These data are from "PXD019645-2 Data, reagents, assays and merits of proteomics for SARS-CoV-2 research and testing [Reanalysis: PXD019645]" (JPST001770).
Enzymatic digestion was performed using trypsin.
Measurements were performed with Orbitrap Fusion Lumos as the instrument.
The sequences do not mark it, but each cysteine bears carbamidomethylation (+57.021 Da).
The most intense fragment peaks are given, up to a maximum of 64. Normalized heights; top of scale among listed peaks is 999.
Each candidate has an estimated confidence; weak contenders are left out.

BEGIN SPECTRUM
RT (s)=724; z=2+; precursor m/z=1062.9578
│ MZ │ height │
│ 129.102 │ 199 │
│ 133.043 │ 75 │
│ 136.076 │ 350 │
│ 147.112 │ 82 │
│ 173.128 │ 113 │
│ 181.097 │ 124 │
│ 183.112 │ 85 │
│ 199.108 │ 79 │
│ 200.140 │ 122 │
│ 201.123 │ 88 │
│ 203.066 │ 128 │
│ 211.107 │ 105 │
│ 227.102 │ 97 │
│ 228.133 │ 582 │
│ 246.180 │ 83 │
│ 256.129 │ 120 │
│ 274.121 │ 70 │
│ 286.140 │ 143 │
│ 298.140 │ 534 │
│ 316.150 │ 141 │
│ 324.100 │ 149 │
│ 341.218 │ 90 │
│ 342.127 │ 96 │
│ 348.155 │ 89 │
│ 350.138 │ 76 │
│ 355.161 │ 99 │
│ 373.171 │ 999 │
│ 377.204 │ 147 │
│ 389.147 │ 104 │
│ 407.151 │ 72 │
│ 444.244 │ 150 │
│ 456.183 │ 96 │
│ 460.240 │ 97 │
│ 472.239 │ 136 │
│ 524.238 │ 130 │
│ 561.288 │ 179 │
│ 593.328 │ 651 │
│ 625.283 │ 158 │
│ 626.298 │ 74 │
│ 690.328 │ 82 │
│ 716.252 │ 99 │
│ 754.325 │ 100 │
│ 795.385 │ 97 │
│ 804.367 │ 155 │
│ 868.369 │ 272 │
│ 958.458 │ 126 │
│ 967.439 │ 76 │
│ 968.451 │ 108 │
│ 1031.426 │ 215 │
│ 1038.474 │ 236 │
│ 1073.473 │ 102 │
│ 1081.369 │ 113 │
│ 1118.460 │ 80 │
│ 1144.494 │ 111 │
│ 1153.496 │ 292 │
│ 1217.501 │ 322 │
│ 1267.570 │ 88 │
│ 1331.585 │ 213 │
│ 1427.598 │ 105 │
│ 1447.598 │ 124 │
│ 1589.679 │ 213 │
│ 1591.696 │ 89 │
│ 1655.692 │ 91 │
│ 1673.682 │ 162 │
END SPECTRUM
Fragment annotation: {"373.17": "b_4", "298.14": "b_3-18", "136.08": "imm. Y", "1217.50": "y_10", "1153.50": "y_10-64", "868.37": "y_7", "1038.47": "y_9-64", "1031.43": "y_8", "1589.68": "y_13-64", "129.10": "y_1-18", "561.29": "y_5-64", "625.28": "y_5", "804.37": "y_7-64", "444.24": "a_5", "377.20": "y_3", "316.15": "b_3", "472.24": "b_5", "524.24": "y_4", "203.07": "b_2", "389.15": "int(CID)", "754.33": "y_6", "355.16": "b_4-18", "460.24": "y_4-64", "147.11": "y_1", "690.33": "y_6-64", "350.14": "int(TM(+15.99)T)", "967.44": "y_8-64", "133.04": "imm. C(cam)"}
Proposed peptide: DSLGVYCIDAYNETM(+15.99)TEK (prob. 99%)
PTMs: oxidation on M15
Elemental formula: C89H137N21O35S2
Theoretical neutral mass: 2123.9027 Da
Share of listed intensity explained: 54%
Cleavages seen: 12 of 17
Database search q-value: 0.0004